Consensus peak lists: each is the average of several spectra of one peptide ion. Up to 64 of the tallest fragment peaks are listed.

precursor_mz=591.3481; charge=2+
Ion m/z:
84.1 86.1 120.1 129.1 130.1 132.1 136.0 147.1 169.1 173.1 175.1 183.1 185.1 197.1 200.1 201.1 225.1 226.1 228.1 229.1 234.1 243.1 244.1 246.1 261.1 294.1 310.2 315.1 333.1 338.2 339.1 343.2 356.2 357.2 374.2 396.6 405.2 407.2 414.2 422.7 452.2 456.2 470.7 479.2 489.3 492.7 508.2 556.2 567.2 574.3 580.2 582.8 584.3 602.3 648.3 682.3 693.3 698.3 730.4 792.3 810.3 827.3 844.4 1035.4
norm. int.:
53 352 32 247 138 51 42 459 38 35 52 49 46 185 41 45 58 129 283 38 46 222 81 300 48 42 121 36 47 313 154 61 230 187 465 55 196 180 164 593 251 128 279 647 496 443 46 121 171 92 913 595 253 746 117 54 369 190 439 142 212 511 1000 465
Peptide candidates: {"Q(pyro)ILNQIDKVK": "99%"}
Mods: cyclisation to pyroglutamate on Q1 | Formula: C53H92N14O16 | Protein: Alpha-2-HS-glycoprotein (Ahsg, P24090) | Protein positions: 58-67 | Order not fixed by the main ion series: Q1-I2
Matched peaks:
  147.1 y1+
  246.1 y2+
  374.2 y3+
  489.3 y4+
  602.3 y5+
  730.4 y6+
  844.4 y7+
  422.7 y7++
  479.2 y8++
  225.1 b2+
  338.2 b3+
  452.2 b4+
  580.2 b5+
  693.3 b6+
  1035.4 b9+
  129.1 y1-H2O+
  228.1 y2-H2O+
  356.2 y3-H2O+
  584.3 y5-H2O+
  84.1 a1+
  197.1 a2+
  310.2 a3+
  582.8 precursor-H2O++
  86.1 imm L/I

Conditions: Sample origin: Rattus norvegicus. Tandem mass spectra were obtained by CID. Fragments were measured at unit resolution, so match them within 0.5 m/z.